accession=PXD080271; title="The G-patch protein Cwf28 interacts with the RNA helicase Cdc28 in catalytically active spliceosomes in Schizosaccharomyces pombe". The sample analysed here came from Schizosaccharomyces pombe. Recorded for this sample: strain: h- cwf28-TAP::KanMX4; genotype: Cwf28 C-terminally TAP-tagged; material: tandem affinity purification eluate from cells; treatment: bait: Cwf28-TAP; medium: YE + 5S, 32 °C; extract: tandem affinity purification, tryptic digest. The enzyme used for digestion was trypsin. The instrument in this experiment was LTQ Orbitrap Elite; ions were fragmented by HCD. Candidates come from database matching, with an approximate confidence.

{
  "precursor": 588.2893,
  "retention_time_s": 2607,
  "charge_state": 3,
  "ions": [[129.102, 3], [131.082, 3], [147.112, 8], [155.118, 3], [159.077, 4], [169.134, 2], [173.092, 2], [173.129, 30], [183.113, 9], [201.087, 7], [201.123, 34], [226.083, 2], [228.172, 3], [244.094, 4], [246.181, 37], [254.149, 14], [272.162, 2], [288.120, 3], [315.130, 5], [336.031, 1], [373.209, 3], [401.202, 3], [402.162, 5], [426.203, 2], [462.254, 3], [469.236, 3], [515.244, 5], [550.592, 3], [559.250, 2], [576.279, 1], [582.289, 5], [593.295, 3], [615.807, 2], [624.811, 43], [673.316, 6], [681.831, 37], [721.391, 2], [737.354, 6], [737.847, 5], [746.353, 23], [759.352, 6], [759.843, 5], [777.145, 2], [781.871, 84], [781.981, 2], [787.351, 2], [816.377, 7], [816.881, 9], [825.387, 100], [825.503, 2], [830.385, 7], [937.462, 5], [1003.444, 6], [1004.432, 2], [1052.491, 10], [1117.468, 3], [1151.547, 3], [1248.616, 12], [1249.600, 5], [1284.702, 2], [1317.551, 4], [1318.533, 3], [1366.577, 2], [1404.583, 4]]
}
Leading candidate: LSAENPVDTDKMTDVK
Estimated confidence: 99%
Formula: C73H123N19O29S
Explained intensity: 89%
Precursor neutral mass: 1761.846 Da
Identified fragments: y1-H2O 129.102 | int(SA-CO) 131.082 | y1 147.112 | int(SA) 159.077 | int(AE-CO) 173.092 | a2 173.129 | b2-H2O 183.113 | int(AE) 201.087 | b2 201.123 | int(EN-H2O) 226.083 | y2-H2O 228.172 | int(EN) 244.094 | y2 246.181 | b3-H2O 254.149 | b3 272.162 | int(SAE) 288.120 | int(AEN) 315.130 | a4 373.209 | b4 401.202 | int(SAEN) 402.162 | y4 462.254 | y8^2 469.236 | b5 515.244 | y15^3 550.592 | y10^2 576.279 | precursor-H2O^3 582.289 | y5 593.295 | y11-H2O^2 615.807 | y11^2 624.811 | y12-NH3^2 673.316 | y12^2 681.831 | y6 721.391 | y13-H2O^2 737.354 | y13-NH3^2 737.847 | y13^2 746.353 | y14^2 781.871 | y15-H2O^2 816.377 | y15-NH3^2 816.881 | y15^2 825.387 | y8 937.462 | y9 1052.491 | y11 1248.616